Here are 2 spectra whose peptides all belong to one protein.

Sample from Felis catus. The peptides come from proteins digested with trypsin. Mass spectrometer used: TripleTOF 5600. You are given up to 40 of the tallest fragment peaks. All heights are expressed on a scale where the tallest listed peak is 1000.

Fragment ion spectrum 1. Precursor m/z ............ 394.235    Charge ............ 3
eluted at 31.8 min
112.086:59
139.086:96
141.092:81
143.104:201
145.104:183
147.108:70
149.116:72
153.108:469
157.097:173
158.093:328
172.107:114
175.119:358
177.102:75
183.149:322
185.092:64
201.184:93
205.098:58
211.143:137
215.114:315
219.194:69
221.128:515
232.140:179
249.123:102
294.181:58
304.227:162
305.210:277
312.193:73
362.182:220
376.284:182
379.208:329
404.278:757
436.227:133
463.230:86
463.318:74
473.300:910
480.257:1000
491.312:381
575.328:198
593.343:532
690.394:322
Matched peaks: 175.119 = y1 +R, 232.140 = y2 +G, 379.208 = y3 +F, 480.257 = y4 +T, 593.343 = y5 +L, 690.394 = y6 +P, 404.278 = b1 +(+304.21)-V, 491.312 = b2 +S, 158.093 = y1-NH3, 215.114 = y2-NH3, 362.182 = y3-NH3, 463.230 = y4-NH3, 575.328 = y5-H2O, 473.300 = b2-H2O, 376.284 = a1, 463.318 = a2, 157.097 = internal-SP-CO, 177.102 = internal-FG-CO, 183.149 = internal-PL-CO, 185.092 = internal-SP, 205.098 = internal-FG, 211.143 = internal-PL, 221.128 = internal-TF-CO, 249.123 = internal-TF, 294.181 = internal-PLT-H2O, 312.193 = internal-PLT, 112.086 = Imm-R-NH3, 305.210 = whole tag
Proposed peptide: (+304.21)-VSPLTFGR
How sure: near certain, 99%

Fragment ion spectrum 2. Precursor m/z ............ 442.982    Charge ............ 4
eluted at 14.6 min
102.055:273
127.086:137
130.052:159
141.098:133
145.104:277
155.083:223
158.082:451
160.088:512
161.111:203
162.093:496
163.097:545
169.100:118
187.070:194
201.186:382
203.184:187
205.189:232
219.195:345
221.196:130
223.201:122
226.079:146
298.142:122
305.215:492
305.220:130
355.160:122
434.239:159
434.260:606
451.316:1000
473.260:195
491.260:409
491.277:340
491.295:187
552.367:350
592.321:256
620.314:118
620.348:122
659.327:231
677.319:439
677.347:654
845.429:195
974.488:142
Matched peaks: 451.316 = y1 +K(+304.21), 552.367 = y2 +T, 434.260 = b1 +(+304.21)-E, 491.277 = b2 +G, 620.314 = b3 +E, 677.347 = b4 +G, 845.429 = b6 +PA, 974.488 = b7 +E, 473.260 = b2-H2O, 659.327 = b4-H2O, 592.321 = a3, 298.142 = internal-PAE, 355.160 = internal-EGPA, 102.055 = Imm-E, 305.215 = whole tag
Proposed peptide: (+304.21)-EGEGPAENETK(+304.21)
How sure: near certain, 99%

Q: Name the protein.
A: Caveolae associated protein 2 (CAVIN2, A0ABI7XUL2).

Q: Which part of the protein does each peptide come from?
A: VSPLTFGR (292-299), EGEGPAENETK (304-314).

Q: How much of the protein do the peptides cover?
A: Residues covered: 19; residues in the protein: 425; coverage: 4%.